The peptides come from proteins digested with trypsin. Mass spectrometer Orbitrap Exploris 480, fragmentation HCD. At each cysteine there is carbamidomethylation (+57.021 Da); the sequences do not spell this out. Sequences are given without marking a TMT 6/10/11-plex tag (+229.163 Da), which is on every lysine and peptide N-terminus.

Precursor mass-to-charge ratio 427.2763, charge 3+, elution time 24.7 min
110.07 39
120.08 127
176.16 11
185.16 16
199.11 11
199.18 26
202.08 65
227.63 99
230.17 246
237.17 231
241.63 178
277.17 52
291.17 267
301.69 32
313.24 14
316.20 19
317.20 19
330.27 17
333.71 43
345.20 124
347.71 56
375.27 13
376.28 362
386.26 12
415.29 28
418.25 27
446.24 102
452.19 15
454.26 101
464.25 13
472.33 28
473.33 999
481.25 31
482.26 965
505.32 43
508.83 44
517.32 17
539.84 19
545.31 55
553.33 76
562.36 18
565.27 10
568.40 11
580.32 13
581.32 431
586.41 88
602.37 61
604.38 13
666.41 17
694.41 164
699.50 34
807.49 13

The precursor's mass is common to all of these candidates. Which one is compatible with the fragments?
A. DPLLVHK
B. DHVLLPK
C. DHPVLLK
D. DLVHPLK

Answer B: DHVLLPK.

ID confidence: 99%
Peak identities: {"376.28": "y1", "473.33": "y2", "237.17": "y2++", "586.41": "y3", "699.50": "y4", "345.20": "b1", "482.26": "b2", "241.63": "b2++", "581.32": "b3", "291.17": "b3++", "694.41": "b4", "347.71": "b4++", "807.49": "b5", "568.40": "y3-H2O", "464.25": "b2-H2O", "317.20": "a1", "454.26": "a2", "553.33": "a3", "666.41": "a4", "110.07": "H immonium", "230.17": "cleaved tag"}